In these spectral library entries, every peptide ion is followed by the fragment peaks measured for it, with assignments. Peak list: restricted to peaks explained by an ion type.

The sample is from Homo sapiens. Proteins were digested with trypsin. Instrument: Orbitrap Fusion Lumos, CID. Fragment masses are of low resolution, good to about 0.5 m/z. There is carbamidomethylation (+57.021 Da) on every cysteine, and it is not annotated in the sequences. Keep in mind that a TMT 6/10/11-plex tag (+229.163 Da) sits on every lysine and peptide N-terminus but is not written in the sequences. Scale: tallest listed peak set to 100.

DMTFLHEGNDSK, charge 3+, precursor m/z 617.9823
376.34 | 33% <y1>
463.33 | 44% <y2>
487.84 | 67% <b6^2+>
508.31 | 24% <y7^2+>
552.28 | 100% <b7^2+>
560.37 | 7% <y3-H2O>
578.44 | 18% <y3>
580.80 | 32% <b8^2+>
612.20 | 56% <parent-H2O^3+>
637.97 | 29% <b9^2+>
692.40 | 13% <y4>
695.37 | 46% <b10^2+>
724.44 | 22% <b4>
732.40 | 10% <y5-NH3>
739.13 | 21% <b11^2+>
749.47 | 87% <y5>
837.48 | 85% <b5>
838.43 | 10% <b5 M+1>
878.50 | 53% <y6>
879.35 | 6% <y6 M+1>
974.58 | 14% <b6>
1015.67 | 5% <y7>
Chance of being right: 99%